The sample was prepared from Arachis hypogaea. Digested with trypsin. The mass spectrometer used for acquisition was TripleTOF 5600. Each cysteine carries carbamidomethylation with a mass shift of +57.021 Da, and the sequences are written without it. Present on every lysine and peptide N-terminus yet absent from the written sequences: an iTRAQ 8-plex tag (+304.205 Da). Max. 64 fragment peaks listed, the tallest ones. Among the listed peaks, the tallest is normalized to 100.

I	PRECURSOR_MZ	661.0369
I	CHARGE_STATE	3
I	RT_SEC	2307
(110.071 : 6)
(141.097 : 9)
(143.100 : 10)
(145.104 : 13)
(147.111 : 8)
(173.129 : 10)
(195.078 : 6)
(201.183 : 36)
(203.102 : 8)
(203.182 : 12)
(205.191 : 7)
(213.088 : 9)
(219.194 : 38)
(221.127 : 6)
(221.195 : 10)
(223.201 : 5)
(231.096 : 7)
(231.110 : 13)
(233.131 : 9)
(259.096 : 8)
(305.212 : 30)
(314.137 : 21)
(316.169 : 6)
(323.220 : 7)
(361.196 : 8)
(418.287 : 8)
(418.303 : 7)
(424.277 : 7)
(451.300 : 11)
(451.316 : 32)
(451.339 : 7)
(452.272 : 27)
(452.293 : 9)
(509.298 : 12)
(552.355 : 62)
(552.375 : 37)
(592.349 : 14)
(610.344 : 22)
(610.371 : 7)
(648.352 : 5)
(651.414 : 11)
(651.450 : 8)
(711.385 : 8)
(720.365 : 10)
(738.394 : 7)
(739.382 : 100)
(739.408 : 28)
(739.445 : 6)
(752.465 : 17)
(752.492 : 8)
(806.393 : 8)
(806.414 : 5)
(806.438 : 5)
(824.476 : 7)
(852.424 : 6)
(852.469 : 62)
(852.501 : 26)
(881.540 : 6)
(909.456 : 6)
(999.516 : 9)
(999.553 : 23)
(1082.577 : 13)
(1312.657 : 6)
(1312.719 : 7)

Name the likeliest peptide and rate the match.
FGTEIFTETVTK
Confidence in the match: 0.99
Close rivals: none

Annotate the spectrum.
739.382: b4
852.469: b5
552.375: y2
451.316: y1
305.212: intact tag
999.553: b6
610.344: b3
592.349: b3-H2O
1082.577: b7-H2O
509.298: b2
752.492: y4
824.476: a5
1312.657: b9-H2O
881.540: y5

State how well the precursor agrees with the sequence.
From the calculated m/z, 661.0416, an error of -7.1 ppm follows.